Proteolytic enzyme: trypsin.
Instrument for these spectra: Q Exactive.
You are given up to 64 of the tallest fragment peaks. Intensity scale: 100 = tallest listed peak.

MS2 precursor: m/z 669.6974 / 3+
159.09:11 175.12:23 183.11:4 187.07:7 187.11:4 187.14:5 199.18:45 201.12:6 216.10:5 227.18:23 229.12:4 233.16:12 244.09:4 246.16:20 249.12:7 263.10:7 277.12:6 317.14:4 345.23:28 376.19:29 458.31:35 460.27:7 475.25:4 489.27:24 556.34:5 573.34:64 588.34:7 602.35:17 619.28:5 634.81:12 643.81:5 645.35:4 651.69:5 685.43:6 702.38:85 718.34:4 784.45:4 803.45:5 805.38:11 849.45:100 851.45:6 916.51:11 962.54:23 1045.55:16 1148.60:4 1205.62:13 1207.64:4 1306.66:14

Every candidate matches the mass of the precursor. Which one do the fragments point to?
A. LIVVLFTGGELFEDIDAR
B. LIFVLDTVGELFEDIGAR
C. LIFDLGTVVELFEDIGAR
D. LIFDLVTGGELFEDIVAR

D. Series b and y, matched ions: 4 for A, 5 for B, 6 for C and 16 for D.

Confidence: 0.99
Interpreted peaks: 175.12 is y1; 183.11 is internal VT-H2O; 187.07 is internal GE; 199.18 is a2; 201.12 is internal VT; 216.10 is internal TGG; 227.18 is b2; 229.12 is internal DL; 244.09 is internal GGE; 246.16 is y2; 249.12 is internal FE-CO; 263.10 is internal FD; 277.12 is internal FE; 345.23 is y3; 376.19 is internal IFD; 458.31 is y4; 475.25 is internal FDLV; 489.27 is b4; 573.34 is y5; 602.35 is b5; 702.38 is y6; 849.45 is y7; 916.51 is b9; 962.54 is y8; 1045.55 is b10; 1148.60 is y10; 1205.62 is y11; 1306.66 is y12